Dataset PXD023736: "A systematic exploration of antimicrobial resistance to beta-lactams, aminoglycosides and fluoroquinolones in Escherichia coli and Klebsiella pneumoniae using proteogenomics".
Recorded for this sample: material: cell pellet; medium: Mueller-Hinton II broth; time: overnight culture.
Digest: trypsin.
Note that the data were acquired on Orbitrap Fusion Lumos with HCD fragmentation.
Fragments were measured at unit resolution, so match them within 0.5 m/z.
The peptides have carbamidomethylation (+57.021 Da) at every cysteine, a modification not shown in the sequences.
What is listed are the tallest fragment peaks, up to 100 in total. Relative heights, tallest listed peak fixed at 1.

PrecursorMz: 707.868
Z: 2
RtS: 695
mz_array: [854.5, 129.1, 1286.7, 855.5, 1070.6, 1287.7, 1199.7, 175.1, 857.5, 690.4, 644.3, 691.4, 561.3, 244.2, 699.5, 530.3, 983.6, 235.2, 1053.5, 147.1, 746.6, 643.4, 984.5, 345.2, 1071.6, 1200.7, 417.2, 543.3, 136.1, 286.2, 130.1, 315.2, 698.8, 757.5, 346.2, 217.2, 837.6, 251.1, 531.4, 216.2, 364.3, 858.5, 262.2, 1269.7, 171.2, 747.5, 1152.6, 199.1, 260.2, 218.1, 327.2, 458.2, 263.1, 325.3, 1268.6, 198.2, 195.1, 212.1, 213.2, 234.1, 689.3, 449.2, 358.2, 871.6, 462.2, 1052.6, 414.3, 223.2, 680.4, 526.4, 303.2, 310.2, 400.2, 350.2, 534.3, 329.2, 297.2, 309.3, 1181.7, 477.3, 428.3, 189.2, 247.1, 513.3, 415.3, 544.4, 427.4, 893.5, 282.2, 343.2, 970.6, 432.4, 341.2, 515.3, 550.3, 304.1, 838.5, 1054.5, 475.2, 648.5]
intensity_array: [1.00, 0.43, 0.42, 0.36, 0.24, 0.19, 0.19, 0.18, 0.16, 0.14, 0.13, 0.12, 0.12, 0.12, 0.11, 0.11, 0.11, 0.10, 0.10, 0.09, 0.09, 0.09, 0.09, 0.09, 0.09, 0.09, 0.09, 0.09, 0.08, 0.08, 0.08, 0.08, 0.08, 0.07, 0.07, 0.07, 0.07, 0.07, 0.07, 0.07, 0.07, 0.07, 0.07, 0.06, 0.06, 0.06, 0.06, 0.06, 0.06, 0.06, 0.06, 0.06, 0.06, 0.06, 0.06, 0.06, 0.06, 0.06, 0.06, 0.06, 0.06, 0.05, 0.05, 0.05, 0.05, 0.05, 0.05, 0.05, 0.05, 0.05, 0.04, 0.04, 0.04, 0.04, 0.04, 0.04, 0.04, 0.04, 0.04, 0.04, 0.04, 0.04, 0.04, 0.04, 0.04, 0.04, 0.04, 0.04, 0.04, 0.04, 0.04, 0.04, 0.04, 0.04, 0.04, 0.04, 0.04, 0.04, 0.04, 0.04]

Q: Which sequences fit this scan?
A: KSESEPNLLNQR
Certainty: near certain, 99%

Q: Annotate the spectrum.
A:
m/z 175.1: y1
m/z 198.2: b2-H2O
m/z 199.1: b2-NH3
m/z 216.2: b2
m/z 286.2: y2-NH3
m/z 303.2: y2
m/z 327.2: b3-H2O
m/z 345.2: b3
m/z 400.2: y3-NH3
m/z 414.3: b4-H2O
m/z 417.2: y3
m/z 432.4: b4
m/z 513.3: y4-NH3
m/z 530.3: y4
m/z 543.3: b5-H2O
m/z 561.3: b5
m/z 643.4: y5
m/z 644.3: y11 2+
m/z 757.5: y6
m/z 854.5: y7
m/z 855.5: y7 isotope
m/z 857.5: a8
m/z 970.6: a9
m/z 983.6: y8
m/z 1052.6: y9-H2O
m/z 1053.5: y9-NH3
m/z 1054.5: y9-NH3 isotope
m/z 1070.6: y9
m/z 1071.6: y9 isotope
m/z 1181.7: y10-H2O
m/z 1199.7: y10
m/z 1200.7: y10 isotope
m/z 1268.6: y11-H2O
m/z 1269.7: y11-NH3
m/z 1286.7: y11
m/z 1287.7: y11 isotope

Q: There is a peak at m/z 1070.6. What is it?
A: m/z 1070.6 represents y9, namely the last 9 residues (SEPNLLNQR), charge 1+.